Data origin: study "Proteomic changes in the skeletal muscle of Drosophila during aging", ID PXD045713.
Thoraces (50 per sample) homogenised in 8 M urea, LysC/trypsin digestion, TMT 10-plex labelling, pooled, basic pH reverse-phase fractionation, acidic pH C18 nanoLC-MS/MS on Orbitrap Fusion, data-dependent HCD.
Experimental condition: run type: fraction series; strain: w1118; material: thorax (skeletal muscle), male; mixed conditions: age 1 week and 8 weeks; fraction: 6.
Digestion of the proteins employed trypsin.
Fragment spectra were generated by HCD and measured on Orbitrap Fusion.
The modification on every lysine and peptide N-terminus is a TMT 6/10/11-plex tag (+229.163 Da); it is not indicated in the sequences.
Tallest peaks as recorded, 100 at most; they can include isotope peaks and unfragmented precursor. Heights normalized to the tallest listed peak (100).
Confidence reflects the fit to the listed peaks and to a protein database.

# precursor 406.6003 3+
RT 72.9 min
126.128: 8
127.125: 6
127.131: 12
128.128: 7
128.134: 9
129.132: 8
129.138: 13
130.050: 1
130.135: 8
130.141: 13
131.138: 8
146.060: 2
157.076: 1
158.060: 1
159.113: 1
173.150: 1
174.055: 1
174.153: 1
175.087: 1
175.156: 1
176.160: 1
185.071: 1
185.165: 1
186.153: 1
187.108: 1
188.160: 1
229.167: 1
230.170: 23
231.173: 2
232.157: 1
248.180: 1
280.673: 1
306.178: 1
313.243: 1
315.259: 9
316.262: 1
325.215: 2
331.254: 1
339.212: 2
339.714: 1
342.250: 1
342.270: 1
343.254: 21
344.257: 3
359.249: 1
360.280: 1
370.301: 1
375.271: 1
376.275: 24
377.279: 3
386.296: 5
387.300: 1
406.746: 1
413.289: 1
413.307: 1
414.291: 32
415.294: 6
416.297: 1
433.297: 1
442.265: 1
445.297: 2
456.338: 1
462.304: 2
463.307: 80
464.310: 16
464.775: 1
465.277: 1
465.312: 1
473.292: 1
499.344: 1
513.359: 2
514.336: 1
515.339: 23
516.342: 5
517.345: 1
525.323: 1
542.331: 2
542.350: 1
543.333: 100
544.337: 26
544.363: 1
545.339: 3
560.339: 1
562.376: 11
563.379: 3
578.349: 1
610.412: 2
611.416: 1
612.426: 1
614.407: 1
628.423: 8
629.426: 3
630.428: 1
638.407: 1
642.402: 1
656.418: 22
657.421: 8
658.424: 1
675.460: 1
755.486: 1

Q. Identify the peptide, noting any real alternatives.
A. LAELVSK, almost certain, 98%

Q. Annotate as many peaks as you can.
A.
tag reporter 126.128
tag reporter 127.125
tag reporter 127.131
tag reporter 128.128
tag reporter 128.134
tag reporter 129.132
tag reporter 129.138
tag reporter 130.135
tag reporter 130.141
tag reporter 131.138
int VS-CO 159.113
int VS 187.108
whole tag 230.170
whole tag+i 231.173
y2^2 232.157
a1 315.259
a1+i 316.262
b1 343.254
b1+i 344.257
y1-NH3 359.249
y1 376.275
y1+i 377.279
a2 386.296
a2+i 387.300
b2 414.291
b2+i 415.294
b2+2i 416.297
y2-H2O 445.297
y2 463.307
y2+i 464.310
y2+2i 465.312
a3 515.339
a3+i 516.342
a3+2i 517.345
b3-H2O 525.323
b3 543.333
b3+i 544.337
y3-H2O 544.363
b3+2i 545.339
y3 562.376
y3+i 563.379
a4 628.423
a4+i 629.426
a4+2i 630.428
b4-H2O 638.407
b4 656.418
b4+i 657.421
b4+2i 658.424
y4 675.460
b5 755.486

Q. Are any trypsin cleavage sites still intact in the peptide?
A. None present.

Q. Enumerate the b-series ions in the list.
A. b1, b2, b3, b4 and b5.

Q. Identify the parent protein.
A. Malic enzyme (Men, Q9NIW2), residues 689 to 695; it is shared, with other genes numbering 8.